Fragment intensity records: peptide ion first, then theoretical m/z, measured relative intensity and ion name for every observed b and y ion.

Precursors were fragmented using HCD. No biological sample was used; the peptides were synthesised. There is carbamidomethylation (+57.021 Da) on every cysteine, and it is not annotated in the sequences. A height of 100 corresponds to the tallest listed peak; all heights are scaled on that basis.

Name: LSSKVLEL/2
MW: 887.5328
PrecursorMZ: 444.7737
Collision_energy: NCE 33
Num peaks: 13
132.10 100 y1
201.12 44 b2
261.14 11 y2
288.16 1 b3
374.23 15 y3
416.25 23 b4
473.30 4 y4
515.32 99 b5
601.39 16 y5
628.40 26 b6
688.42 46 y6
757.45 28 b7
775.46 60 y7

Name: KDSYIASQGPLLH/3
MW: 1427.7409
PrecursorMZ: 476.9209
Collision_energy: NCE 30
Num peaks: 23
156.08 94 y1
240.15 25 y4++
244.13 26 b2
268.66 10 y5++
269.16 50 y2
304.16 3 b5++
331.16 6 b3
332.69 3 y6++
339.68 8 b6++
376.21 3 y7++
382.24 14 y3
383.19 6 b7++
475.73 3 b9++
479.30 42 y4
494.22 61 b4
536.32 100 y5
607.31 90 b5
664.38 8 y6
678.35 50 b6
751.41 26 y7
765.38 11 b7
822.45 8 y8
950.46 2 b9

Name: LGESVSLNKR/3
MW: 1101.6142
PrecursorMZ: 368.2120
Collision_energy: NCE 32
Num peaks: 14
171.11 6 b2
175.12 22 y1
265.67 2 y4++
303.21 6 y2
309.19 15 y5++
358.72 7 y6++
402.24 12 y7++
417.26 22 y3
466.76 2 y8++
495.27 7 y9++
530.34 19 y4
617.37 100 y5
716.44 15 y6
803.47 26 y7

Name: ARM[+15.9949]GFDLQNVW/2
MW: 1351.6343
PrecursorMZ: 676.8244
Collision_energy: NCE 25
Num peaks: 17
205.10 36 y1
228.15 2 b2
304.17 19 y2
375.18 1 b3
404.19 4 b7++
418.21 4 y3
432.20 1 b4
468.22 21 b8++
525.25 100 b9++
546.27 2 y4
574.78 95 b10++
579.27 6 b5
694.30 14 b6
807.38 19 b7
935.44 35 b8
1049.48 54 b9
1148.55 38 b10

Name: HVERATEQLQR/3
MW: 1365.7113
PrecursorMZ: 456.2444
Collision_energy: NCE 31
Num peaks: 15
175.12 15 y1
237.13 11 b2
347.69 4 b6++
412.21 4 b7++
416.26 8 y3
476.24 14 b8++
501.28 8 y8++
532.78 3 b9++
544.32 9 y4
565.80 52 y9++
593.32 4 b5
615.33 100 y10++
673.36 7 y5
774.41 7 y6
845.45 5 y7

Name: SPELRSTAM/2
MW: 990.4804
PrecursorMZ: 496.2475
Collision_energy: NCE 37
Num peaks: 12
150.06 58 y1
185.09 25 b2
221.10 12 y2
314.13 11 b3
452.73 17 y8++
565.28 19 y5
583.32 8 b5
678.36 57 y6
771.40 12 b7
807.40 100 y7
842.44 11 b8
904.46 15 y8

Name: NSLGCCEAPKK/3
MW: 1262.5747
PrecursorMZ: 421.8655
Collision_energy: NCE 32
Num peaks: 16
147.11 43 y1
186.63 6 y3++
202.08 24 b2
275.21 17 y2
315.17 9 b3
366.69 18 y6++
372.26 100 y3
443.30 46 y4
446.70 28 y7++
475.22 85 y8++
531.76 14 y9++
572.34 29 y5
575.27 6 y10++
732.37 79 y6
892.40 18 y7
949.42 55 y8

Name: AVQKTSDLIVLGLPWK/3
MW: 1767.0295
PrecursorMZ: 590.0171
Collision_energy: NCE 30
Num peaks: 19
147.11 14 y1
171.11 10 b2
299.17 3 b3
333.19 8 y2
357.22 3 y6++
365.69 3 b7++
422.23 11 b8++
430.24 92 y3
478.77 9 b9++
528.31 8 b5
543.33 11 y4
600.35 100 y5
713.43 63 y6
730.37 26 b7
812.50 51 y7
843.46 71 b8
925.59 3 y8
956.54 51 b9
1055.61 18 b10

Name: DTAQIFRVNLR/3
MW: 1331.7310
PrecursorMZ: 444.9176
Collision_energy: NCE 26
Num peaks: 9
175.12 2 y1
217.08 8 b2
288.20 1 y2
329.21 1 y5++
402.75 10 y6++
459.29 20 y7++
523.32 41 y8++
558.84 100 y9++
609.36 4 y10++

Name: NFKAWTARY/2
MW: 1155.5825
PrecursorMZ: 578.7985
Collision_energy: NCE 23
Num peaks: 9
262.12 18 b2
448.24 55 y7++
461.25 27 b4
488.26 18 b8++
510.27 18 y4
521.78 18 y8++
696.35 45 y5
767.38 100 y6
895.48 36 y7

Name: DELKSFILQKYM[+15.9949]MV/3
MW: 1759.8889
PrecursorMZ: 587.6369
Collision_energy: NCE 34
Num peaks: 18
118.09 73 y1
245.08 100 b2
249.13 18 y2
358.16 21 b3
396.16 6 y3
464.74 3 y7++
486.26 8 b4
559.23 5 y4
573.29 8 b5
683.37 14 b11++
687.32 19 y5
720.36 39 b6
756.89 12 b12++
815.38 21 y6
833.44 33 b7
928.46 15 y7
946.52 9 b8
1074.58 5 b9

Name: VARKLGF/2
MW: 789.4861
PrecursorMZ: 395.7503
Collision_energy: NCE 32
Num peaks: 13
166.09 100 y1
171.11 14 b2
223.11 48 y2
284.70 15 b5++
313.21 16 b6++
327.21 17 b3
346.22 22 y6++
455.31 52 b4
464.29 6 y4
568.39 31 b5
620.39 27 y5
625.41 31 b6
691.42 93 y6

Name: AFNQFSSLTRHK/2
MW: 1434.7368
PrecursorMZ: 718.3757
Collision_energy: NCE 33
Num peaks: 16
147.11 36 y1
219.11 23 b2
284.17 24 y2
333.16 21 b3
440.27 11 y3
461.21 15 b4
541.32 23 y4
608.28 13 b5
609.32 43 y10++
682.86 15 y11++
741.44 35 y6
828.47 100 y7
975.54 77 y8
1103.60 27 y9
1152.58 25 b10
1217.64 22 y10